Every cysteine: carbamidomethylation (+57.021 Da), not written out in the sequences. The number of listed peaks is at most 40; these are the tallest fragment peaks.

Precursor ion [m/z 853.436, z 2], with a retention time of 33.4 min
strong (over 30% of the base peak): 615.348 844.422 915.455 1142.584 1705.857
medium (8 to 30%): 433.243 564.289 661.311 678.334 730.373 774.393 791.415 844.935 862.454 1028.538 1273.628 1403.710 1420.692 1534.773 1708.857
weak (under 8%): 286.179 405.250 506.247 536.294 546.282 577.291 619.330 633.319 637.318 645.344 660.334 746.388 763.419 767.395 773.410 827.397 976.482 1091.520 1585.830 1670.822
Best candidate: TALFMNLANDPTIER
Probability correct: 99%
Explained intensity: 91%
Bond coverage: 9 of 14
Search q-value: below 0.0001
Observed mass: 1704.857 Da
Fragment annotation:
prec	1705.857
y8	915.455
y7	844.422
y10	1142.584
y5	615.348
y9	1028.538
y12	1420.692
y11	1273.628
b7	791.415
y6	730.373
prec-NH3²⁺	844.935
b6-NH3	661.311
b6	678.334
b4	433.243
b7-NH3	774.393
b8	862.454
b5	564.289
b3	286.179
y13²⁺	767.395
a4	405.250
a5	536.294
LFMN internal	506.247
y7-NH3	827.397
y11²⁺	637.318
b10	1091.520
b9	976.482
a7	763.419
b5-H2O	546.282
b7-H2O	773.410

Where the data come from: Derived from Phytophthora nicotianae. Recorded for this sample: material: zoospore flagella membrane fraction; time: zoospore stage; medium: V8 liquid medium, then 2% water agar for 7 days, zoospores released in water; extract: membrane-enriched (Mem-PER), SDS-PAGE gel band in-gel tryptic digest. Enzyme used for proteolysis: trypsin. Instrument for these spectra: timsTOF Pro.